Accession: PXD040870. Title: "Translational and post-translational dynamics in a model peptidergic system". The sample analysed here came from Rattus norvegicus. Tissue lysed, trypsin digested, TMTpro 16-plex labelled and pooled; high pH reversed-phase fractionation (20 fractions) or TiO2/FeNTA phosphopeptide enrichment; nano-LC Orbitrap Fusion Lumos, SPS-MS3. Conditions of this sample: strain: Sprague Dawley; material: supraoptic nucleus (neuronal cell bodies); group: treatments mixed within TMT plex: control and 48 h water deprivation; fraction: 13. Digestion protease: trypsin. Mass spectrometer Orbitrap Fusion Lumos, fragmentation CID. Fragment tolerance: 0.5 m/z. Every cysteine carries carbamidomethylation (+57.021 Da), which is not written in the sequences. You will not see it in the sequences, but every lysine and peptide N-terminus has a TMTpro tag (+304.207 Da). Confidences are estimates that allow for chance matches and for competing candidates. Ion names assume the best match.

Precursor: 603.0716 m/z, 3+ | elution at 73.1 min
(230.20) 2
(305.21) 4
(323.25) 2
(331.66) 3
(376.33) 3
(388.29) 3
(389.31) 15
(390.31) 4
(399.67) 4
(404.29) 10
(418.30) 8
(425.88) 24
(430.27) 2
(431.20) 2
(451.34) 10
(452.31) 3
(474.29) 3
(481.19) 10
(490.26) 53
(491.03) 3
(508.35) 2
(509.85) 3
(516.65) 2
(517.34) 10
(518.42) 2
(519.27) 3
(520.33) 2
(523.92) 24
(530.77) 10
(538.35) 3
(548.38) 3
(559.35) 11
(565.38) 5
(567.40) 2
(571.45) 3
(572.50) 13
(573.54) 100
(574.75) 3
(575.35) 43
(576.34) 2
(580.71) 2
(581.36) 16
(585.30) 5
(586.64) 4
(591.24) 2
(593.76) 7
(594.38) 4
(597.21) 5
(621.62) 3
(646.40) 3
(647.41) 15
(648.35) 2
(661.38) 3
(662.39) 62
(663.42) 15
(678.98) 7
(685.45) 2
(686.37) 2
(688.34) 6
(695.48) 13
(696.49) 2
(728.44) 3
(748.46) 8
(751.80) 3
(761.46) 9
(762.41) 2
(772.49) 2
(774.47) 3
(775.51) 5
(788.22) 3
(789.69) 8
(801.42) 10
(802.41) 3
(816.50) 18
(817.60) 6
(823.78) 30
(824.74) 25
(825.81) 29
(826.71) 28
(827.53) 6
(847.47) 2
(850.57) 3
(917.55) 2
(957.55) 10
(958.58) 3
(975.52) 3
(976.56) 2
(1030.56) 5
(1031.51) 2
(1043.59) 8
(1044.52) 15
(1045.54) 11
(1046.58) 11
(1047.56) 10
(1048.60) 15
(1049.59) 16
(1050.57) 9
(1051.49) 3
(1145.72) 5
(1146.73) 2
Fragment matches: y1 = 451.34 | y2 = 565.38 | y3 = 662.39 | y4 = 761.46 | y6 = 957.55 | y7++ = 695.48 | b1 = 418.30 | b2 = 850.57 | b2++ = 425.88 | b4++ = 523.92 | b5 = 1145.72 | b5++ = 573.54 | b7++ = 678.98 | y1 isotope = 452.31 | y3 isotope = 663.42 | y4 isotope = 762.41 | y6 isotope = 958.58 | b5 isotope = 1146.73
Candidates: {"IKPVVPNK": "99%"}
Modifications: only the fixed ones
Formula: C66[13C]21H150N14[15N]6O19
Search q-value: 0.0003
Source protein: MAP7 domain-containing protein 2 (Map7d2, D4A4L4)
Protein positions: 610-617
Taxon: Rattus norvegicus
Observed mass: 1806.193 Da